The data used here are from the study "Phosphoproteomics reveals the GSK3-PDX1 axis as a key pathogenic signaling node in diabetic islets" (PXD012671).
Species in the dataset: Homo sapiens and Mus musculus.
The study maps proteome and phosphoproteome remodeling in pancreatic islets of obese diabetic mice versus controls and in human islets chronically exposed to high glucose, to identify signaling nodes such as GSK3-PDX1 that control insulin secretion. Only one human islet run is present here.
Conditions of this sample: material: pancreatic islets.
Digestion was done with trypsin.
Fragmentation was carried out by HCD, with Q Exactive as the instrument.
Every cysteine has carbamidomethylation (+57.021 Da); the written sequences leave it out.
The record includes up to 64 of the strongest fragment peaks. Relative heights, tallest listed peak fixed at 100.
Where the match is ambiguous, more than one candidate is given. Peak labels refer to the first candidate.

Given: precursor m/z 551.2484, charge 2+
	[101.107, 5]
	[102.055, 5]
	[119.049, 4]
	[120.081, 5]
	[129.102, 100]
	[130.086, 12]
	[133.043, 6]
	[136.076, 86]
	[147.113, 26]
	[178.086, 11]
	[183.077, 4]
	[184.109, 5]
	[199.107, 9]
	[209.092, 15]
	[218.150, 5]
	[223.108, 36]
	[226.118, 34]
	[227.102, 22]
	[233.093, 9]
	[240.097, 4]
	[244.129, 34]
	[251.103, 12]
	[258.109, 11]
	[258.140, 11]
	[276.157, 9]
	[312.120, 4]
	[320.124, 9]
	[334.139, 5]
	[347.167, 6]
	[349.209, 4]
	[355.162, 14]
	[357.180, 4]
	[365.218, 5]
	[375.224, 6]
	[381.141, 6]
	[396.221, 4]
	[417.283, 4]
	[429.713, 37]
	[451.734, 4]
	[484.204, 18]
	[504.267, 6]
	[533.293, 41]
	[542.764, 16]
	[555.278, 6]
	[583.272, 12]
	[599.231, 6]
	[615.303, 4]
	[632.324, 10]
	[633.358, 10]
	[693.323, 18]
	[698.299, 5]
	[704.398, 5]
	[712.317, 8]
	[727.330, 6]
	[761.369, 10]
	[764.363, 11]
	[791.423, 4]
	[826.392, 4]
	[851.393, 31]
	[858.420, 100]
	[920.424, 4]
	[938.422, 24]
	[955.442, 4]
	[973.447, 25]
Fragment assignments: 147.113 is y1 +K, 349.209 is y3 +TT, 533.293 is y5 +PS, 693.323 is y6 +C, 347.167 is y6^2+, 764.363 is y7 +A, 851.393 is y8 +S, 938.422 is y9 +S, 251.103 is b2 +YS, 129.102 is y1-H2O, 130.086 is y1-NH3, 233.093 is b2-H2O, 320.124 is b3-H2O, 223.108 is a2, 101.107 is Imm-K, 133.043 is Imm-C(cam), 136.076 is Imm-Y
Leading candidate: YSSACPSTTK
Match confidence: 99%
PTMs: only the fixed ones
Calculated monoisotopic mass: 1100.4808 Da
Share of listed intensity explained: 45%
Backbone bonds with an ion: 7 of 9
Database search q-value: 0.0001
Source protein: Isoform 4 of Microtubule-associated protein 2 (MAP2, P11137-4)
Position in protein: 191-200
Organism: Homo sapiens
Observed mass: 1100.482 Da
Residues whose order the peaks leave open: P6-S7
Probably mixed in: KDPEQEVEK/2 at m/z 551.28, with 244.129 is b2, 276.157 is y2, 375.224 is y3, 504.267 is y4, 632.324 is y5, 727.330 is b6, 761.369 is y6, 826.392 is b7, 858.420 is y7, 955.442 is b8, 973.447 is y8